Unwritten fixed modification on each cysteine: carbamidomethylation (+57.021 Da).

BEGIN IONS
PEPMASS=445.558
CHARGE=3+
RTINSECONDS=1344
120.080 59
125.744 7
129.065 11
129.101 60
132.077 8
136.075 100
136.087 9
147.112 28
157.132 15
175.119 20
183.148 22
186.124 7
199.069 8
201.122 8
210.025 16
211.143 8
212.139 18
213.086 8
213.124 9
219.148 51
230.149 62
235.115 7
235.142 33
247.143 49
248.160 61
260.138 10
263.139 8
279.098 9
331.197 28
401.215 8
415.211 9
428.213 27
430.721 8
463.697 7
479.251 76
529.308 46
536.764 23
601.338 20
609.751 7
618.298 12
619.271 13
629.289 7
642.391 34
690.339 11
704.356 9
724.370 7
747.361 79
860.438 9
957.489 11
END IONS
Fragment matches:
- 147.11: y1 +K
- 690.34: y5
- 747.36: y6 +G
- 860.44: y7 +I
- 430.72: y7++
- 957.49: y8 +P
- 479.25: y8++
- 536.76: y9++ +D
- 618.30: y10++ +Y
- 263.14: b2 +VY
- 129.10: y1-H2O
- 235.14: a2
- 136.08: imm(Y)
Match: VYDPIGEEERK
Confidence in the match: 0.99
Modified residues: none
Elemental formula: C58H91N15O21
Calculated monoisotopic mass: 1333.6514 Da
Source protein: C2H2-type domain-containing protein (CELE_Y79H2A.3, Q9U1R8)
Residues: 859-869
Species: Caenorhabditis elegans
Order not shown by the fragments: E7-R10

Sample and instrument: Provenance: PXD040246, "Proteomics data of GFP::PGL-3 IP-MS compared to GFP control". The sample material stems from Caenorhabditis elegans. Recorded for this sample: material: embryos; treatment: heat stress (26 °C); extract: GFP-Trap immunoprecipitation. The protein sample was treated with trypsin for digestion. Instrument: Orbitrap Exploris 480, HCD.